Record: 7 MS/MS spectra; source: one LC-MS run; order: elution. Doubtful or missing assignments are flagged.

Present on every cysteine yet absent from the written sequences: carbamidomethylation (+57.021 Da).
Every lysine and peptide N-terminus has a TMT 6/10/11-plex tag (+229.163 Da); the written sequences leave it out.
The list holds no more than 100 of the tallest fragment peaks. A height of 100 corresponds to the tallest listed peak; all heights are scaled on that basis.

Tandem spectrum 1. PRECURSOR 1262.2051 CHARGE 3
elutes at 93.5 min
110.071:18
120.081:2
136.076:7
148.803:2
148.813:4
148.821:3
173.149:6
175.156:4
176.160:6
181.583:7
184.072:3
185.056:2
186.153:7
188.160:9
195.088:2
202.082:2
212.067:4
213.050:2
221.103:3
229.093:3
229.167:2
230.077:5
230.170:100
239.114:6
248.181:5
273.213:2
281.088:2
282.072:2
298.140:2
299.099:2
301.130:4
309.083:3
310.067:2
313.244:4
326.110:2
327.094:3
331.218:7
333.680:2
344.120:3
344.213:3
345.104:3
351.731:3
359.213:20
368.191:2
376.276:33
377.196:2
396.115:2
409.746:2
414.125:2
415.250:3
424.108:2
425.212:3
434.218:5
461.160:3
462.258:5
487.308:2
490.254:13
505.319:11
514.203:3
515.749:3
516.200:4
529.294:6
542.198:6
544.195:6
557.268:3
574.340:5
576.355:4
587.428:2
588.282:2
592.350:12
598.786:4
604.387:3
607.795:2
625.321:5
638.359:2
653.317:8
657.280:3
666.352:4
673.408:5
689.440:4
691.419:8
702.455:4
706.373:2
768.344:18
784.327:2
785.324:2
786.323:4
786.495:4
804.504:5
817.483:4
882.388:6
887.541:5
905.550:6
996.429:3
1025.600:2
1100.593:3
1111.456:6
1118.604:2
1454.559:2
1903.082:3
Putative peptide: EMYDNNDNNDNINSNDDICY[+79.9663]HTLVSEK
Chance of being right: 50%
Alternative assignments: EMYDNNDNNDNINS[+79.9663]NDDICYHTLVSEK [40%]; EMYDNNDNNDNINSNDDICYHT[+79.9663]LVSEK [5%]
Peak labels for the leading candidate: 376.276 = y(1), 505.319 = y(2), 592.350 = y(3), 691.419 = y(4), 804.504 = y(5), 905.550 = y(6), 359.213 = b(1), 490.254 = b(2), 653.317 = b(3), 768.344 = b(4), 882.388 = b(5), 996.429 = b(6), 1111.456 = b(7), 1454.559 = b(10), 487.308 = y(2)-H2O, 574.340 = y(3)-H2O, 673.408 = y(4)-H2O, 786.495 = y(5)-H2O, 887.541 = y(6)-H2O, 331.218 = a(1), 462.258 = a(2), 625.321 = a(3), 344.120 = internal DNN, 345.104 = internal NDD, 110.071 = immonium H, 136.076 = immonium Y, 230.170 = tag ion

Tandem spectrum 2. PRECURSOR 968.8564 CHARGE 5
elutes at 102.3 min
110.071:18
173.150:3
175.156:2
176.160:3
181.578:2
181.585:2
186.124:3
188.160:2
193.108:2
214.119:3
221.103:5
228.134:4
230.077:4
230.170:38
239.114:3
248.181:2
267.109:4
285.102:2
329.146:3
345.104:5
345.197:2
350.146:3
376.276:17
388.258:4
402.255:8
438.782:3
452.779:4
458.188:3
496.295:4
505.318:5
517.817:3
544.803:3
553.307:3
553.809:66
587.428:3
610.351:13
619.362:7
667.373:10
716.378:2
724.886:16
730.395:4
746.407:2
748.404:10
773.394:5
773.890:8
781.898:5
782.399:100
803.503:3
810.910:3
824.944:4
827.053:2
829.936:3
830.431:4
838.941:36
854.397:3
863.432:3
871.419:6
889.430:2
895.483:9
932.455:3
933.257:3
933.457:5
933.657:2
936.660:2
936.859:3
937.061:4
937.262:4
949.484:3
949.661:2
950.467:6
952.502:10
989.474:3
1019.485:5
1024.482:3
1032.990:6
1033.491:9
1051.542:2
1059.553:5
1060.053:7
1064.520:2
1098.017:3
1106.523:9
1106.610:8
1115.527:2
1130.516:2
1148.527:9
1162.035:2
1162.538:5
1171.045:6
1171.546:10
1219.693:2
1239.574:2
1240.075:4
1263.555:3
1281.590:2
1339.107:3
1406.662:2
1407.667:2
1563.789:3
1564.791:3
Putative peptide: KSETSDINDDLINVDM[+15.9949]HEFSNNEKDES[+79.9663]SDENEK
Chance of being right: 80%
Alternative assignments: KSETSDINDDLINVDM[+15.9949]HEFSNNEKDESS[+79.9663]DENEK [15%]
Peak labels for the leading candidate: 376.276 = y(1), 505.318 = y(2), 619.362 = y(3), 748.404 = y(4), 863.432 = y(5), 950.467 = y(6), 587.428 = b(1), 803.503 = b(3), 402.255 = b(3)++, 452.779 = b(4)++, 496.295 = b(5)++, 1106.610 = b(6), 553.809 = b(6)++, 1219.693 = b(7), 610.351 = b(7)++, 667.373 = b(8)++, 724.886 = b(9)++, 1563.789 = b(10), 782.399 = b(10)++, 838.941 = b(11)++, 895.483 = b(12)++, 952.502 = b(13)++, 1059.553 = b(15)++, 730.395 = y(4)-H2O, 932.455 = y(6)-H2O, 1019.485 = y(7)-H3PO4, 1148.527 = y(8)-H3PO4, 1263.555 = y(9)-H3PO4, 810.910 = y(10)-H3PO4++, 989.474 = y(13)-H3PO4++, 1032.990 = y(14)-H3PO4++, 1106.523 = y(15)-H3PO4++, 1171.045 = y(16)-H3PO4++, 1239.574 = y(17)-H3PO4++, 544.803 = b(6)-H2O++, 716.378 = b(9)-NH3++, 773.394 = b(10)-H2O++, 773.890 = b(10)-NH3++, 829.936 = b(11)-H2O++, 830.431 = b(11)-NH3++, 186.124 = internal NV-CO, 214.119 = internal NV, 228.134 = internal IN, 230.077 = internal ND, 239.114 = internal HE-CO, 267.109 = internal HE, 285.102 = internal M[+15.9949]H, 329.146 = internal NVD, 345.104 = internal NDD, 458.188 = internal DIND, 110.071 = immonium H, 230.170 = tag ion, 1033.491 = y(14)-H3PO4++ iso1, 1060.053 = b(15)++ iso1, 1171.546 = y(16)-H3PO4++ iso1, 1240.075 = y(17)-H3PO4++ iso1, 1564.791 = b(10) iso1

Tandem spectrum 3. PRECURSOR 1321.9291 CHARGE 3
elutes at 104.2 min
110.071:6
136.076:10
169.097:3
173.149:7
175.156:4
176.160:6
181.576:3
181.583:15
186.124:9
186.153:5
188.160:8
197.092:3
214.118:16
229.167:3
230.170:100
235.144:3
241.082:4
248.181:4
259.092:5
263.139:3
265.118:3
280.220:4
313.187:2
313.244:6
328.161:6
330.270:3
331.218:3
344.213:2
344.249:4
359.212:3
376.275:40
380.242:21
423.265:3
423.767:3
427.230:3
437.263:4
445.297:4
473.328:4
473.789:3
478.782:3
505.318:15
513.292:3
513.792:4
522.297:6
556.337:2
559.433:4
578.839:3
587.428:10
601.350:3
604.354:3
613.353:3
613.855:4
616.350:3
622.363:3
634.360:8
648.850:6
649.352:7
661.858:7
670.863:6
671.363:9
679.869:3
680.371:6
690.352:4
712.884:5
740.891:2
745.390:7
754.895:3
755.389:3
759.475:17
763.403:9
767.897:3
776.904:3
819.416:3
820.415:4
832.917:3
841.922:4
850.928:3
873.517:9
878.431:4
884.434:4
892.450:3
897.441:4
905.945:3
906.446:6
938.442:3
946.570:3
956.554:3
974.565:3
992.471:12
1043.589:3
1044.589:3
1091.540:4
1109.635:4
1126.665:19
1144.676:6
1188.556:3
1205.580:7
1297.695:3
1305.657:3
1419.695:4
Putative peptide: KGDNTS[+79.9663]LSDM[+15.9949]EEEY[+79.9663]VNVNVNVNDEEEK
Chance of being right: 75%
Alternative assignments: KGDNT[+79.9663]SLSDM[+15.9949]EEEY[+79.9663]VNVNVNVNDEEEK [20%]
Peak labels for the leading candidate: 376.275 = y(1), 505.318 = y(2), 634.360 = y(3), 763.403 = y(4), 878.431 = y(5), 992.471 = y(6), 1091.540 = y(7), 1205.580 = y(8), 587.428 = b(1), 759.475 = b(3), 380.242 = b(3)++, 873.517 = b(4), 437.263 = b(4)++, 974.565 = b(5), 616.350 = y(3)-H2O, 745.390 = y(4)-H2O, 1188.556 = y(8)-NH3, 956.554 = b(5)-H2O, 478.782 = b(5)-H2O++, 1043.589 = b(6)-H3PO4, 522.297 = b(6)-H3PO4++, 578.839 = b(7)-H3PO4++, 679.869 = b(9)-H3PO4++, 559.433 = a(1), 946.570 = a(5), 313.187 = internal VNV, 328.161 = internal NVN, 427.230 = internal VNVN, 136.076 = immonium Y, 230.170 = tag ion, 1044.589 = b(6)-H3PO4 iso1

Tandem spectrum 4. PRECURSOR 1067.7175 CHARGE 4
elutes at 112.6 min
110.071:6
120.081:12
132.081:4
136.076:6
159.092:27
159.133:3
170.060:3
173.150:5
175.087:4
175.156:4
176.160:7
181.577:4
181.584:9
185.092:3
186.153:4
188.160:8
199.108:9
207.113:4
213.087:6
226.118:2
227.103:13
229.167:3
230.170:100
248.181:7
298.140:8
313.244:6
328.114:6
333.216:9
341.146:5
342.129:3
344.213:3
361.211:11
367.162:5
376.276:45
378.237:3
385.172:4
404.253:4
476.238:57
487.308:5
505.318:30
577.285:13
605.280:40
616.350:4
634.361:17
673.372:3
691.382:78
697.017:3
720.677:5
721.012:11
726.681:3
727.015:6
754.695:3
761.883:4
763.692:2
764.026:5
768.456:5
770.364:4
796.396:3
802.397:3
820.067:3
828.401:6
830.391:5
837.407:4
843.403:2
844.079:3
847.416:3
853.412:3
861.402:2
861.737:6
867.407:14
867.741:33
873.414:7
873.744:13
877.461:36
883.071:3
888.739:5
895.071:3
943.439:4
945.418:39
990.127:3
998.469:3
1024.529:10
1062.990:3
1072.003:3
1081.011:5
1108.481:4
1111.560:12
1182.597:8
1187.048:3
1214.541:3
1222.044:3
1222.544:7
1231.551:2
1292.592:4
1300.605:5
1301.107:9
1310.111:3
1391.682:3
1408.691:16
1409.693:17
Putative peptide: MDEPQDYGKS[+79.9663]NS[+79.9663]RNDEM[+15.9949]LDPEASFWGEEK
Chance of being right: 99%
Peak labels: 376.276 = y(1), 505.318 = y(2), 634.361 = y(3), 691.382 = y(4), 877.461 = y(5), 1024.529 = y(6), 1111.560 = y(7), 1182.597 = y(8), 1408.691 = y(10), 361.211 = b(1), 476.238 = b(2), 605.280 = b(3), 830.391 = b(5), 945.418 = b(6), 1108.481 = b(7), 761.883 = b(9)++, 487.308 = y(2)-H2O, 616.350 = y(3)-H2O, 673.372 = y(4)-H2O, 796.396 = b(10)-H3PO4++, 853.412 = b(11)-H3PO4++, 333.216 = a(1), 577.285 = a(3), 802.397 = a(5), 185.092 = internal DP-CO, 199.108 = internal EP-CO, 213.087 = internal DP, 226.118 = internal PQ, 227.103 = internal EP, 298.140 = internal PEA, 341.146 = internal PQD, 342.129 = internal DEP, 385.172 = internal PEAS, 120.081 = immonium F, 136.076 = immonium Y, 159.092 = immonium W, 230.170 = tag ion, 1409.693 = y(10) iso1

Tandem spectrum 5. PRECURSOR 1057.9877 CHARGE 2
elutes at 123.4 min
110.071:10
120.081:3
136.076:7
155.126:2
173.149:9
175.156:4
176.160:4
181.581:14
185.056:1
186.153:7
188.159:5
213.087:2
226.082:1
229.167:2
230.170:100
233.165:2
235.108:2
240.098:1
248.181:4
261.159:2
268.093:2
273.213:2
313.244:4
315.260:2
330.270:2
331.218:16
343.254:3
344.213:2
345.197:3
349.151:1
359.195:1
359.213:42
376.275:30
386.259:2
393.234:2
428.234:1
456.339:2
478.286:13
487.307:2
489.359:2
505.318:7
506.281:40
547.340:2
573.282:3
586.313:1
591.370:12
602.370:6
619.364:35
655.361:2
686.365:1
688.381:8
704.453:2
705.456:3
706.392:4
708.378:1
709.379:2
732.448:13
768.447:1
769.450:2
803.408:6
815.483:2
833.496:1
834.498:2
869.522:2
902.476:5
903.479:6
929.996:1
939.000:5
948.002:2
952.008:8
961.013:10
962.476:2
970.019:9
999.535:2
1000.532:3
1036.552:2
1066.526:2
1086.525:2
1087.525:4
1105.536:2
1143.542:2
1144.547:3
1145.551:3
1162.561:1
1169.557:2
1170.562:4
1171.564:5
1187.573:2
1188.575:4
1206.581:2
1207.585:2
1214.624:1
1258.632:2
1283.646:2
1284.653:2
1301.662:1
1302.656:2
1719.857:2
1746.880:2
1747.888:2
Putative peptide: EFIITS[+79.9663]DVDS[+79.9663]NEK
Chance of being right: 95%
Peak labels: 376.275 = y(1), 505.318 = y(2), 359.213 = b(1), 506.281 = b(2), 619.364 = b(3), 732.448 = b(4), 833.496 = b(5), 487.307 = y(2)-H2O, 688.381 = y(4)-H3PO4, 803.408 = y(5)-H3PO4, 902.476 = y(6)-H3PO4, 815.483 = b(5)-H2O, 331.218 = a(1), 478.286 = a(2), 591.370 = a(3), 704.453 = a(4), 233.165 = internal FI-CO, 261.159 = internal FI, 120.081 = immonium F, 230.170 = tag ion

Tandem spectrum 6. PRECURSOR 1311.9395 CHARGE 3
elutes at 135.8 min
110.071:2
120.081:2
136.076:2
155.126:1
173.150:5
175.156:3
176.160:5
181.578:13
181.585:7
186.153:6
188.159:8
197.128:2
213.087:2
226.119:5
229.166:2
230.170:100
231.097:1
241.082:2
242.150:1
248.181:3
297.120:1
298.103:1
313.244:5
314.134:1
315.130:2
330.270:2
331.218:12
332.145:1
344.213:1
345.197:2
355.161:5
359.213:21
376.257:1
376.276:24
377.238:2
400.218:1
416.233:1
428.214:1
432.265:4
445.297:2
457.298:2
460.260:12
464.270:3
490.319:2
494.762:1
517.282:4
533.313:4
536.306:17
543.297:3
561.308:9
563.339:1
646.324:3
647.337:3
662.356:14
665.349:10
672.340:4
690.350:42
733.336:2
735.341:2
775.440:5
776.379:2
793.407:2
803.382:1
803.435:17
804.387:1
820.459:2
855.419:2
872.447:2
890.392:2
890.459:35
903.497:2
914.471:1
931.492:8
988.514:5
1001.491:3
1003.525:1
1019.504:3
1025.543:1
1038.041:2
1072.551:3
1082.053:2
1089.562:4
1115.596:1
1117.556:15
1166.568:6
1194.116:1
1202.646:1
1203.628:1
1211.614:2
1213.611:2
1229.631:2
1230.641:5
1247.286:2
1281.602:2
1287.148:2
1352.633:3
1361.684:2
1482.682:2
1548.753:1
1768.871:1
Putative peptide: ETTEIQGEIMGETKS[+79.9663]S[+79.9663]IEADFEPQECK
Chance of being right: 85%
Alternative assignments: ETTEIQGEIMGET[+79.9663]KSS[+79.9663]IEADFEPQECK [10%]
Peak labels for the leading candidate: 376.276 = y(1), 536.306 = y(2), 665.349 = y(3), 793.407 = y(4), 890.459 = y(5), 1019.504 = y(6), 1166.568 = y(7), 1281.602 = y(8), 1352.633 = y(9), 359.213 = b(1), 460.260 = b(2), 561.308 = b(3), 690.350 = b(4), 803.435 = b(5), 931.492 = b(6), 988.514 = b(7), 1117.556 = b(8), 1230.641 = b(9), 1361.684 = b(10), 1003.525 = b(14)++, 647.337 = y(3)-H2O, 776.379 = y(4)-NH3, 872.447 = y(5)-H2O, 1001.491 = y(6)-H2O, 543.297 = b(3)-H2O, 672.340 = b(4)-H2O, 914.471 = b(6)-NH3, 1213.611 = b(9)-NH3, 1038.041 = b(15)-H3PO4++, 331.218 = a(1), 432.265 = a(2), 533.313 = a(3), 662.356 = a(4), 775.440 = a(5), 903.497 = a(6), 1089.562 = a(8), 1202.646 = a(9), 213.087 = internal TE-H2O, 226.119 = internal PQ, 231.097 = internal TE, 242.150 = internal IQ, 297.120 = internal QGE-H2O, 314.134 = internal TTE-H2O, 315.130 = internal QGE, 332.145 = internal TTE, 355.161 = internal EPQ, 428.214 = internal EIQG, 120.081 = immonium F, 230.170 = tag ion

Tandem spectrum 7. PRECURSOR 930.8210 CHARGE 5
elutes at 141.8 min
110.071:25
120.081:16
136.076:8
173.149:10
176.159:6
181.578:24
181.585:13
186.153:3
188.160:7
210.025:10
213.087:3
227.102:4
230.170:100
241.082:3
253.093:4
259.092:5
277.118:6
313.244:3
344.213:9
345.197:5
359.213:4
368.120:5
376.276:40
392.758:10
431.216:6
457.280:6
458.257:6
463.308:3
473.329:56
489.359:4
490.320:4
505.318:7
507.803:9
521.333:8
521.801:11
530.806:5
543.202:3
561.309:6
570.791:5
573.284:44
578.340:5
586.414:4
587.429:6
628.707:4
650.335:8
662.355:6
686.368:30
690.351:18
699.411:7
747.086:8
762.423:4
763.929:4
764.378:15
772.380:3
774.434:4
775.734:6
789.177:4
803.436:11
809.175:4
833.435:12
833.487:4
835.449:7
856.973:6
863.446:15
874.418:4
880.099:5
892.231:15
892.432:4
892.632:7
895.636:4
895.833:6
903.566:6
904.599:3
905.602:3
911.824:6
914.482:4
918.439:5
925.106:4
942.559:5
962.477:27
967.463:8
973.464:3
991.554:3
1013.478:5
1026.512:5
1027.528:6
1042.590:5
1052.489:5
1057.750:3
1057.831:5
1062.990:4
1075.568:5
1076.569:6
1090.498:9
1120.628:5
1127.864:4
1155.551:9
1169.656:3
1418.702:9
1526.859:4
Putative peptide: NNDIFEILDDHFDEDS[+79.9663]DRPEDMNS[+79.9663]INEHGNKK
Chance of being right: 90%
Peak labels: 376.276 = y(1), 904.599 = y(4), 521.333 = y(5)++, 699.411 = y(8)++, 344.213 = b(1), 458.257 = b(2), 573.284 = b(3), 686.368 = b(4), 833.435 = b(5), 962.477 = b(6), 1075.568 = b(7), 1418.702 = b(10), 368.120 = internal DDH, 110.071 = immonium H, 120.081 = immonium F, 230.170 = tag ion, 905.602 = y(4) iso1, 1076.569 = b(7) iso1

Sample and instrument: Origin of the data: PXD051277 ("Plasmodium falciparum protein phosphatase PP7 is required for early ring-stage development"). Sample origin: Plasmodium falciparum 3D7. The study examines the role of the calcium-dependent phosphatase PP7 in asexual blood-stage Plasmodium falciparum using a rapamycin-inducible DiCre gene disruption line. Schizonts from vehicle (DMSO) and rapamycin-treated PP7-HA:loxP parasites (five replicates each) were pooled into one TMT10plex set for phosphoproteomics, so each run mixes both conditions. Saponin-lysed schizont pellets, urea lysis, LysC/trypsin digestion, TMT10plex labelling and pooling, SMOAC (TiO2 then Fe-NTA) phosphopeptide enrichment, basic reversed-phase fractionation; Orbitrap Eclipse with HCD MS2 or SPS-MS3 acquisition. Recorded for this sample: strain: 3D7 DiCre PP7-HA:loxP; material: schizonts (saponin-lysed parasite pellet); medium: RPMI 1640 with Albumax II in human erythrocytes; extract: SMOAC phosphopeptide enrichment, basic reversed-phase fractionation; tmt channels: vehicle (DMSO) vs rapamycin-induced PP7 disruption, 5 each; fraction: fraction 4. Proteins were digested with trypsin. Instrument: Orbitrap Eclipse, HCD.